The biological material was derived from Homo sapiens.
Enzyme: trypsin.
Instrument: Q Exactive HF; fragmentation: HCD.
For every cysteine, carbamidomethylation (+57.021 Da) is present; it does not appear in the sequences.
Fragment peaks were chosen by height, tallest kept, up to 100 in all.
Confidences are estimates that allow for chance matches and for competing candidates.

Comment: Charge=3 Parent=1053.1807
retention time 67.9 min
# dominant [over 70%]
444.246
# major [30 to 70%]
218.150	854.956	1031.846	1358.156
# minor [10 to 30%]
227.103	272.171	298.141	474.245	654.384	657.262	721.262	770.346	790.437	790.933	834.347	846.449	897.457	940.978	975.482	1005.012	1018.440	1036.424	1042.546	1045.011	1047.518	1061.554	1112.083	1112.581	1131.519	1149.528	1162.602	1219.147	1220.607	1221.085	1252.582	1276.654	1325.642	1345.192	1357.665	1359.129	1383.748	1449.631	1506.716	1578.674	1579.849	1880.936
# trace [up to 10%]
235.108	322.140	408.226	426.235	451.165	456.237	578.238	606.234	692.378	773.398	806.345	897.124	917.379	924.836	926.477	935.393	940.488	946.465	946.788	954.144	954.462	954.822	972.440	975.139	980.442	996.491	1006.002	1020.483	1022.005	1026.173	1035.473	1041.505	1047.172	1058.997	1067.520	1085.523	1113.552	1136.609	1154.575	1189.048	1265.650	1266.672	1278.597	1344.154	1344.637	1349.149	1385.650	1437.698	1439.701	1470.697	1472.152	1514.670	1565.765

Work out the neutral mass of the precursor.
3156.520 Da, where the mass equals 3 times (m/z − 1.00728).

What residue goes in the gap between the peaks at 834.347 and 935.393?
Observed 101.046, residue mass 101.048, matched to threonine (T).

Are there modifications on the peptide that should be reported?
Yes. Modification list: oxidation on M4.

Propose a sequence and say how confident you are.
1. SFSM(ox)HDLTTIQGDEPVGQRPYQPLPEAK [99%]

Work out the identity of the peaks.
218.15 = y(2), 227.10 = internal EP, 235.11 = b(2), 298.14 = internal PEA, 322.14 = b(3), 426.24 = y(4)-H2O, 444.25 = y(4), 451.17 = b(4)-H2O, 578.24 = a(5), 606.23 = b(5), 654.38 = y(6), 657.26 = b(6)-CH4SO, 692.38 = y(12) 2+, 721.26 = b(6), 770.35 = b(7)-CH4SO, 790.44 = y(14) 2+, 790.93 = y(14) 2+ iso1, 834.35 = b(7), 846.45 = y(15)-NH3 2+, 854.96 = y(15) 2+, 917.38 = b(8)-H2O, 935.39 = b(8), 940.98 = y(17) 2+, 972.44 = b(9)-CH4SO, 980.44 = b(18) 2+, 996.49 = y(18)-NH3 2+, 1005.01 = y(18) 2+, 1018.44 = b(9)-H2O, 1031.85 = precursor-CH4SO 3+, 1042.55 = y(9), 1047.17 = precursor-H2O 3+, 1047.52 = precursor-NH3 3+, 1061.55 = y(19) 2+, 1085.52 = b(10)-CH4SO, 1112.08 = y(20) 2+, 1112.58 = y(20) 2+ iso1, 1131.52 = b(10)-H2O, 1149.53 = b(10), 1162.60 = y(21) 2+, 1219.15 = y(22) 2+, 1252.58 = b(22) 2+, 1276.65 = y(23) 2+, 1345.19 = y(24) 2+, 1349.15 = b(24)-NH3 2+, 1357.67 = b(24) 2+, 1358.16 = b(24) 2+ iso1, 1383.75 = y(12), 1449.63 = b(13), 1470.70 = b(26) 2+, 1514.67 = b(14)-CH4SO, 1578.67 = b(14), 1579.85 = y(14), 1880.94 = y(17)